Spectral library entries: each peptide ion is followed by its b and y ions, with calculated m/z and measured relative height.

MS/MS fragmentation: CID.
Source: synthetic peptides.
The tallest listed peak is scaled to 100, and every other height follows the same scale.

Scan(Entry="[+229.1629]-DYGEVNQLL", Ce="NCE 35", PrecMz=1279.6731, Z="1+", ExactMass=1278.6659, mz=[508.2605, 565.2819, 694.3245, 793.3929, 907.4359, 935.4833, 1035.4945, 1148.5785], intensity=[7, 8, 43, 34, 33, 4, 91, 100], label=["b2", "b3", "b4", "b5", "b6", "y8", "b7", "b8"])

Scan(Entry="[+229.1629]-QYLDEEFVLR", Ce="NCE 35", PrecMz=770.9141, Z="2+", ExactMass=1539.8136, mz=[288.2030, 358.2288, 387.2714, 521.2921, 534.3398, 634.3762, 663.3824, 749.4031, 792.4250, 878.4457, 907.4520, 1007.4883, 1020.5360, 1154.5568, 1183.5994, 1253.6251, 1366.7092], intensity=[2, 25, 2, 18, 40, 16, 26, 100, 94, 25, 14, 47, 18, 21, 38, 22, 16], label=["y2", "b1", "y3", "b2", "y4", "b3", "y5", "b4", "y6", "b5", "y7", "b6", "y8", "b7", "y9", "b8", "b9"])

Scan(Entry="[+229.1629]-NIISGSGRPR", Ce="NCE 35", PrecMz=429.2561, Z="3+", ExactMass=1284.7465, mz=[175.1190, 214.6400, 243.1508, 272.1717, 286.6668, 315.1775, 344.2131, 358.6935, 415.2356, 457.2972, 471.7776, 485.2943, 507.7983, 556.3247, 570.3813, 572.3263, 629.3478, 657.4133, 714.4348, 716.3798, 801.4668, 829.4639, 858.4882], intensity=[41, 3, 7, 23, 7, 13, 31, 28, 39, 100, 13, 9, 26, 45, 28, 9, 15, 11, 5, 22, 2, 2, 2], label=["y1", "y3^2", "y4^2", "y2", "y5^2", "y6^2", "b1", "y7^2", "y8^2", "b2", "y9^2", "y4", "b8^2", "b9^2", "b3", "y5", "y6", "b4", "b5", "y7", "b6", "y8", "b7"])

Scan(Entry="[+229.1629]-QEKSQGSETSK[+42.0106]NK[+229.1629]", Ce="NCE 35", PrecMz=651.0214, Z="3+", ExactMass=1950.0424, mz=[330.7157, 374.2318, 376.2757, 415.7321, 424.7556, 444.2429, 487.2714, 489.2769, 490.3187, 532.7929, 552.2802, 561.3036, 602.8040, 615.3663, 625.3329, 660.4242, 668.8489, 702.3984, 731.3728, 732.8964, 747.4562, 788.3942, 797.4177, 830.4570, 848.5039, 887.4784, 974.5104, 977.5465, 1064.5785, 1103.5530, 1121.6000, 1204.6007, 1291.6327], intensity=[15, 10, 37, 3, 15, 4, 8, 8, 100, 7, 23, 8, 56, 19, 15, 42, 10, 5, 30, 9, 42, 18, 2, 11, 31, 8, 4, 8, 3, 7, 7, 2, 3], label=["y3^2", "y4^2", "y1", "b5^2", "y5^2", "b6^2", "b2", "y6^2", "y2", "y7^2", "b8^2", "y8^2", "b9^2", "b3", "y9^2", "y3", "y10^2", "b4", "b11^2", "y11^2", "y4", "b12^2", "y12^2", "b5", "y5", "b6", "b7", "y6", "y7", "b8", "y8", "b9", "b10"])

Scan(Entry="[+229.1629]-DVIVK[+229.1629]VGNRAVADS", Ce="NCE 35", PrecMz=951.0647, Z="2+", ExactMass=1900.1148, mz=[345.1971, 444.2656, 557.3496, 618.3206, 623.3593, 656.4180, 672.8935, 720.4586, 729.4355, 732.3635, 755.9771, 778.9697, 789.3849, 805.5114, 841.0299, 888.4534, 898.5433, 1013.6760, 1112.7444, 1245.7113, 1344.7797, 1457.8638, 1556.9321], intensity=[2, 3, 3, 2, 1, 2, 1, 5, 2, 1, 6, 17, 10, 12, 8, 4, 100, 3, 2, 2, 2, 1, 1], label=["b1", "b2", "b3", "y6", "y10^2", "b4", "y11^2", "b9^2", "y12^2", "y7", "b10^2", "y13^2", "y8", "b11^2", "b12^2", "y9", "b13^2", "b5", "b6", "y10", "y11", "y12", "y13"])

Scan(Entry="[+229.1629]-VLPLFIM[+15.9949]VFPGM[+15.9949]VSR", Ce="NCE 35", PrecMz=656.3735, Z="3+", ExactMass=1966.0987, mz=[262.1510, 331.6682, 361.2194, 405.2024, 442.3227, 454.7366, 508.2548, 528.2543, 539.3754, 565.2762, 584.7963, 662.3290, 714.8726, 763.3989, 799.5280, 809.3975, 908.4658, 912.6120, 1055.5012, 1059.6473, 1158.7158, 1305.7842], intensity=[8, 27, 12, 23, 12, 8, 8, 35, 23, 27, 46, 31, 23, 4, 35, 100, 27, 19, 12, 8, 15, 8], label=["y2", "y6^2", "y3", "y7^2", "b2", "y8^2", "y4", "y9^2", "b3", "y5", "y10^2", "y6", "y12^2", "y13^2", "b5", "y7", "y8", "b6", "y9", "b7", "b8", "b9"])

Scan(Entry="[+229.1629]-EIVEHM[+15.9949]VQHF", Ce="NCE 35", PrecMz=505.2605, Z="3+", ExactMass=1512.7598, mz=[166.0863, 303.1452, 407.6869, 419.2370, 431.2037, 472.2969, 492.7547, 530.2722, 542.2889, 571.3653, 606.3182, 674.8477, 677.3076, 700.4079, 814.3665, 837.4668], intensity=[11, 22, 39, 100, 22, 22, 56, 17, 28, 17, 72, 83, 28, 50, 6, 6], label=["y1", "y2", "y6^2", "b5^2", "y3", "b2", "b6^2", "y4", "b7^2", "b3", "b8^2", "b9^2", "y5", "b4", "y6", "b5"])

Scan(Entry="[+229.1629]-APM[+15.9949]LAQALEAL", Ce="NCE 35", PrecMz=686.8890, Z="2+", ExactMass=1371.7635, mz=[301.2073, 332.1816, 445.2657, 516.3028, 644.3614, 658.3796, 729.4167, 857.4752, 928.5123, 1041.5964, 1072.5707, 1170.6390], intensity=[22, 22, 11, 22, 33, 22, 56, 100, 89, 67, 33, 11], label=["b1", "y3", "y4", "y5", "y6", "b4", "b5", "b6", "b7", "b8", "y10", "b9"])